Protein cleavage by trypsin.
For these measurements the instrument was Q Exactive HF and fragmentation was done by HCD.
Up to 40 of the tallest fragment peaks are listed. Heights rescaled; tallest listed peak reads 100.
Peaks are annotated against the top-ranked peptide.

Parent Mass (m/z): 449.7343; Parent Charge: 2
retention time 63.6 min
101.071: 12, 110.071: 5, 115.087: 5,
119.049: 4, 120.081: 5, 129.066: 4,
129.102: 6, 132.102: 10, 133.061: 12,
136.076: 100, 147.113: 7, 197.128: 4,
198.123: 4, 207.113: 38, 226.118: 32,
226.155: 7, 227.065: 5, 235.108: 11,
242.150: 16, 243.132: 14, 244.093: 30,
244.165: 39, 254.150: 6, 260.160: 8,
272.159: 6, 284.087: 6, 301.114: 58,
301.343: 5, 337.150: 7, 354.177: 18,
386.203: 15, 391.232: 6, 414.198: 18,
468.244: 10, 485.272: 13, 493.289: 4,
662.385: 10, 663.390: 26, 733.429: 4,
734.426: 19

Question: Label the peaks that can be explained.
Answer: y1 +L (132.102), y2 +Q (260.160), y4 +PQ (485.272), b2 +DQ (244.093), b3 +G (301.114), b4 +I (414.198), y2-H2O (242.150), y2-NH3 (243.132), y4-NH3 (468.244), b2-NH3 (227.065), b3-NH3 (284.087), a4 (386.203), internal-PQQ (354.177), Imm-Q (101.071)

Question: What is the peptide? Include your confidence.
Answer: DQGIPQQL
How sure: secure

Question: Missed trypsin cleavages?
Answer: None.